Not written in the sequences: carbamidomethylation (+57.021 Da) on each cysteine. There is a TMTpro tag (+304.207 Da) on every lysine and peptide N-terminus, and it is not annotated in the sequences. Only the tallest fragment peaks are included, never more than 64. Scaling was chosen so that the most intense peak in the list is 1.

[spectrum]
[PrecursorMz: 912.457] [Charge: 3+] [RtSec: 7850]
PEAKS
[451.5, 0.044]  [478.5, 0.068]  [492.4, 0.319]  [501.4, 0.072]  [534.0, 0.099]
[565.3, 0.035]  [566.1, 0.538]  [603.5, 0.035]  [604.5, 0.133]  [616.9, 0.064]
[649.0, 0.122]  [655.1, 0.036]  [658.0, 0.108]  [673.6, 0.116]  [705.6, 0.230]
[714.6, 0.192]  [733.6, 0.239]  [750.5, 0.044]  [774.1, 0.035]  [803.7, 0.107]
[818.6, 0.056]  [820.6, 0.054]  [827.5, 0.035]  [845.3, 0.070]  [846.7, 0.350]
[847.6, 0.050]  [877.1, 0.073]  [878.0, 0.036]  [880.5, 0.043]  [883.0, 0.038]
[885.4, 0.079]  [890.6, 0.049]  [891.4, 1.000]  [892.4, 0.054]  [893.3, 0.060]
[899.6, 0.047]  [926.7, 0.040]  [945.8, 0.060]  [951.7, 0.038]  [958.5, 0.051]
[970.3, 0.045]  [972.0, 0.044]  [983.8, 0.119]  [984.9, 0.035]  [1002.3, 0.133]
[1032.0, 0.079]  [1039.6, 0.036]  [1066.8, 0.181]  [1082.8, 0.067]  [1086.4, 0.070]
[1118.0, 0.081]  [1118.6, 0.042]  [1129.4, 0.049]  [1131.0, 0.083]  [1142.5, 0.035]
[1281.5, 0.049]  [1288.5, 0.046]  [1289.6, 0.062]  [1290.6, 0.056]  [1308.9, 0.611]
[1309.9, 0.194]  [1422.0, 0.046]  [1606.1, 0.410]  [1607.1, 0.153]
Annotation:
501.4,y4
673.6,y6
820.6,y7
951.7,y8
1082.8,y9
1308.9,y11
655.1,y11++
1422.0,y12
1606.1,y14
877.1,y15++
945.8,y16++
1002.3,y17++
1066.8,y18++
604.5,b3
733.6,b4
846.7,b5
983.8,b6
492.4,b6++
1131.0,b7
566.1,b7++
658.0,b9++
714.6,b10++
893.3,b13++
1118.0,b17++
1281.5,b20++
705.6,b10-H2O++ or a4
803.7,y14++ or y7-NH3
847.6,b5 isotope
984.9,b6 isotope
1309.9,y11 isotope
1607.1,y14 isotope
Best hit: LADELHM[Oxidation]PSLPEMMFGDNVLR
Probability correct: 99%
Modifications: oxidation on M7
Chemical formula: C113[13C]7H192N28[15N]2O36S3
Matched intensity: 65%
Cleavages seen: 13 of 20
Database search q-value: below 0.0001
Protein match: TIP41-like protein (TIPRL, O75663)
Residues: 36-56
Species: Homo sapiens
Residues the ladder does not order: L1-D3, P8-S9, P11-E12, G16-D17, N18-L20

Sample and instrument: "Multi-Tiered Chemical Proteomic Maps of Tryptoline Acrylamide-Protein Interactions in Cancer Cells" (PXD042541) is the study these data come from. Derived from Homo sapiens. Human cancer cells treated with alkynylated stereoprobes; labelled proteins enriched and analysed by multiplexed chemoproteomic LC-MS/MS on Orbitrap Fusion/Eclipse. Conditions of this sample: strain: Ramos; material: cells. The digestion used trypsin. The data were collected using CID fragmentation. Fragment m/z values are accurate only to about 0.5.